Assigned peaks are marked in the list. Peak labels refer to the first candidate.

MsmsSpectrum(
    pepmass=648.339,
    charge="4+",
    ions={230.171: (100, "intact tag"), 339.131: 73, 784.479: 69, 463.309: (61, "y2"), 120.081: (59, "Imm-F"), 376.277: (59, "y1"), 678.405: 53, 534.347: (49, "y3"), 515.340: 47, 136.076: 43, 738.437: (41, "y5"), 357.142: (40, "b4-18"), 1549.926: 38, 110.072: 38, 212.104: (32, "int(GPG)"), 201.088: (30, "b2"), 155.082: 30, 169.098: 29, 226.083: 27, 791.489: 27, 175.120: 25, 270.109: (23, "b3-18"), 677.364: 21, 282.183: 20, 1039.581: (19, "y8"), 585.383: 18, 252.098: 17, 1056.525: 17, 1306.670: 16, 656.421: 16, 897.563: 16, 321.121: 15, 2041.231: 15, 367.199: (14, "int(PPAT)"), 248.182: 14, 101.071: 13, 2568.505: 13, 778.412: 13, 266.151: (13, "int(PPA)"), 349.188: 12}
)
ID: (ac)-ASSSVPPATVSAATAGPGPGFGFASK(tmt) (confidence 0.60)
Measured neutral mass: 2589.327 Da

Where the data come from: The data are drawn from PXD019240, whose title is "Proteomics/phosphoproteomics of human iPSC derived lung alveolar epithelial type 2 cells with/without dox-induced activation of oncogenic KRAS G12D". The sample analysed here came from Homo sapiens. Experimental condition: strain: iPSC line with NKX2-1 GFP and SFTPC tdTomato reporters; material: iPSC-derived alveolar epithelial type 2 cells; genotype: doxycycline-inducible KRAS G12D in AAVS1; extract: whole proteome; tmt mix: doxycycline vs vehicle. Digestion of the proteins employed trypsin. The mass spectrometer was Q Exactive HF-X. The peak lists were processed by MaxQuant, which moves fragments of known charge to their 1+ m/z.